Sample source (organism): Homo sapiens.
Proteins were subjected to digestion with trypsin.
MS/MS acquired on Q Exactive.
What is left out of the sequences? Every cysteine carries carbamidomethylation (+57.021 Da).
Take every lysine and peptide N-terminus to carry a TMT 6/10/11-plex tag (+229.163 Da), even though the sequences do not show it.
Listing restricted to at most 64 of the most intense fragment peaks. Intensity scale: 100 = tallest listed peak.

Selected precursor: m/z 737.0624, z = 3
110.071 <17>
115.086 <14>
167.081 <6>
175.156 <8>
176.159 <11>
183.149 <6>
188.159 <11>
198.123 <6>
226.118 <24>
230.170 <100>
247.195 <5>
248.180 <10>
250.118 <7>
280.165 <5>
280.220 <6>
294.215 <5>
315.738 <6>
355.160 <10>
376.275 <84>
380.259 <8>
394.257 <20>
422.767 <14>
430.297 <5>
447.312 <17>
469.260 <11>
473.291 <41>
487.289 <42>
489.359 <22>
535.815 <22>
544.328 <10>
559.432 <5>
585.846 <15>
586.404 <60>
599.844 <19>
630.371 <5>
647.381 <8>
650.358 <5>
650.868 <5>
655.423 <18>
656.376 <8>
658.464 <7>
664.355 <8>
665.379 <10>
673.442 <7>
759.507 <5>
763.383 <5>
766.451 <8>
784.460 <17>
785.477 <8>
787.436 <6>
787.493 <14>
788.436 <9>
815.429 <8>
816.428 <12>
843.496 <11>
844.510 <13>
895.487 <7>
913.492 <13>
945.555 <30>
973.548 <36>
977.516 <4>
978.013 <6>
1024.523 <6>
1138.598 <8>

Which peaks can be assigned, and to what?
  376.275 y1+ +K
  489.359 y2+ +L
  294.215 b1++ +K
  658.464 b2+ +A
  394.257 b3++ +E
  422.767 b4++ +G
  487.289 b5++ +E
  535.815 b6++ +P
  599.844 b7++ +Q
  559.432 a1+
  759.507 a3+
  355.160 int EPQ
  230.170 intact tag

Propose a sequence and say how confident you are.
KAEGEPQEES(+79.97)PLK
Match probability: 0.99

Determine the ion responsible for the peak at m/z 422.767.
Peak m/z 422.767 -> b4++: the first 4 residues (KAEG), charge 2+.

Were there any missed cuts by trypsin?
The enzyme failed to cut after K1, giving a count of 1.

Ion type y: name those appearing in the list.
y1 and y2.